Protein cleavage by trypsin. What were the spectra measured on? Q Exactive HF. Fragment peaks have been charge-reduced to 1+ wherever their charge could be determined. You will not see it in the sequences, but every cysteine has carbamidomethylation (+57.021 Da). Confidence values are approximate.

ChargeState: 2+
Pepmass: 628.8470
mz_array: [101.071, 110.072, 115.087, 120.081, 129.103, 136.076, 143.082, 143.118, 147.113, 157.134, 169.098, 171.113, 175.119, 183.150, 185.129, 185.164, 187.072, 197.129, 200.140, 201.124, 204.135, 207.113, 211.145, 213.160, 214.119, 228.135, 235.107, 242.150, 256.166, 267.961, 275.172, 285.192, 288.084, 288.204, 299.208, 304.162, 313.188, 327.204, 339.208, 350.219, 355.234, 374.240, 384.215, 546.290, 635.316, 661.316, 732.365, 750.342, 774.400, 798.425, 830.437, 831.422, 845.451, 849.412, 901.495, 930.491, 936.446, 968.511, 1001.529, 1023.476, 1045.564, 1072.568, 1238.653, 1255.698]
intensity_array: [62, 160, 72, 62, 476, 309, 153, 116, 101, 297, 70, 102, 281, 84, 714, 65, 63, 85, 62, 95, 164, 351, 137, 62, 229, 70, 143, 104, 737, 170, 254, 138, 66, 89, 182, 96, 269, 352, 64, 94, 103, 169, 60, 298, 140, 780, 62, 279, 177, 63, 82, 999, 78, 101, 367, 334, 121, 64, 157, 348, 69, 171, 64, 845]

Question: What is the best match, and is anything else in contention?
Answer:
#1 IAAAVGIN(deam)GDVAGK | high

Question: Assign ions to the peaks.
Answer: y1 at 147.113 | y2 at 204.135 | y3 at 275.172 | y4 at 374.240 | y6 at 546.290 | y7 at 661.316 | y8 at 774.400 | y9 at 831.422 | y10 at 930.491 | y11 at 1001.529 | y12 at 1072.568 | b2 at 185.129 | b3 at 256.166 | b4 at 327.204 | y1-H2O at 129.103 | a2 at 157.134 | a4 at 299.208 | internal-AA-CO at 115.087 | internal-AA at 143.082 | internal-AV-CO at 143.118 | internal-AV at 171.113 | internal-AAA at 214.119 | internal-AVG at 228.135 | internal-AAV at 242.150 | internal-N(deam)GD at 288.084 | internal-AAAV at 313.188

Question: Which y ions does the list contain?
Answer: y1, y2, y3, y4, y6, y7, y8, y9, y10, y11 and y12.

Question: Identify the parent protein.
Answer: GMP reductase (guaB3, A0ABY3ZAC7), residues 217 to 230.

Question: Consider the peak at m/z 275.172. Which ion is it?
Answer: The signal at m/z 275.172 is annotated y3: the last 3 residues (AGK), charge 1+.